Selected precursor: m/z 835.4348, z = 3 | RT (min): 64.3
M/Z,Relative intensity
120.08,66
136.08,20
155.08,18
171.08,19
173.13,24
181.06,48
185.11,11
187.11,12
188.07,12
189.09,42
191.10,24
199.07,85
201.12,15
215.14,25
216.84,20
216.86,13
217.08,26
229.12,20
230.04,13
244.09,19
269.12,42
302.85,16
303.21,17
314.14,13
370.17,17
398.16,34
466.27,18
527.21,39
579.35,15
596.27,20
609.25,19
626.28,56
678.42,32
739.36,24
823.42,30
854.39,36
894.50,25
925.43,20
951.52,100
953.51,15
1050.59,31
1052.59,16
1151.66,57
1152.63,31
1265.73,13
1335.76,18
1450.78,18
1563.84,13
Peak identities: immonium Y (136.08), a2 (189.09), b2-H2O (199.07), b2 (217.08), internal PGN (269.12), y2 (303.21), internal PGNE (398.16), y3 (466.27), internal PGNEE (527.21), y4 (579.35), internal PGNEEV (626.28), y5 (678.42), y7 (894.50), y8 (951.52), y9 (1050.59), y10 (1151.66), y12 (1335.76), y13 (1450.78)
Best hit: ESVPGNEEVIDAITVGSEVLYRK 99%
Molecular formula: C109H178N28O39; Calculated monoisotopic mass: 2503.2806 Da; Mass error: +0.8 ppm; Share of listed intensity explained: 51%; Bonds covered: 11 of 22; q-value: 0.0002; Precursor neutral mass: 2503.283 Da; Residues whose order the peaks leave open: E1-S2, V3-I10, A12-I13, S17-E18, R22-K23

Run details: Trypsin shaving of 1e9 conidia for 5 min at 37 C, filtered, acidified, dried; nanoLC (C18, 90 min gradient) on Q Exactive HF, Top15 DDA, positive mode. The sample: material: conidial surface peptides (trypsin shaving); medium: potato dextrose agar. Cleavage enzyme: trypsin. Mass spectrometer: Q Exactive HF.